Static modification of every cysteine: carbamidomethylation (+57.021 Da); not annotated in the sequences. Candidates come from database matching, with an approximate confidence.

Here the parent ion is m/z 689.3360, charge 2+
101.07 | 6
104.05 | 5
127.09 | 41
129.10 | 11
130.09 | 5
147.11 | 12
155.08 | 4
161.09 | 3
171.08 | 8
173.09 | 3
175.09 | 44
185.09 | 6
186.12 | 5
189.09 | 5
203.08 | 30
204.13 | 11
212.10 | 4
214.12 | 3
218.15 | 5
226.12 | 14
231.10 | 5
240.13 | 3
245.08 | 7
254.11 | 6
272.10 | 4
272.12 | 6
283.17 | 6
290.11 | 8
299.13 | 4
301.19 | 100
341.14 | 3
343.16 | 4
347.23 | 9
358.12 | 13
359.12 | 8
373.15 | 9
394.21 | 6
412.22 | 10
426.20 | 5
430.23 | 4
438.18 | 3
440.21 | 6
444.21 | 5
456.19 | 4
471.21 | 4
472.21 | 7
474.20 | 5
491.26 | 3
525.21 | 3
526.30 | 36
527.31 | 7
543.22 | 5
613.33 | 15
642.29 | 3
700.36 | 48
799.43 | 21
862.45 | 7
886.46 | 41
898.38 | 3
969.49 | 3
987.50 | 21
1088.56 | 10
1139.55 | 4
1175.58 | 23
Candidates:
* AMSTTSVSSPQPGK, probability 99%
Modifications: none
Calculated monoisotopic mass: 1376.6606 Da
Bond coverage: 11 of 13
Source protein: Drebrin-like protein (DBNL, A0A1D5QI72)
Protein positions: 373-386
Species: Macaca mulatta
Residues the ladder does not order: A1-M2, P10-Q11
Peak identities: 101.07 (imm. Q), 104.05 (imm. M), 127.09 (internal-PG-CO), 129.10 (y(1)-H2O), 130.09 (y(1)-NH3), 147.11 (y(1)), 155.08 (internal-PG), 161.09 (internal-ST-CO), 171.08 (internal-ST-H2O), 175.09 (a(2)), 185.09 (internal-SP), 186.12 (y(2)-H2O), 189.09 (internal-ST), 203.08 (b(2)), 204.13 (y(2)), 226.12 (internal-PQ), 254.11 (internal-SSP-H2O), 272.10 (b(3)-H2O), 272.12 (internal-SSP), 283.17 (y(3)-H2O), 290.11 (b(3)), 301.19 (y(3)), 373.15 (b(4)-H2O), 412.22 (y(4)-NH3), 474.20 (b(5)-H2O), 526.30 (y(5)), 613.33 (y(6)), 700.36 (y(7)), 799.43 (y(8)), 886.46 (y(9)), 969.49 (y(10)-H2O), 987.50 (y(10)), 1175.58 (y(12))

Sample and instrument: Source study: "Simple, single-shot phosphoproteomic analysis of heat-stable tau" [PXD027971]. Species listed for the study: Macaca mulatta and Rattus norvegicus. Protein cleavage by trypsin. Which instrument? Q Exactive.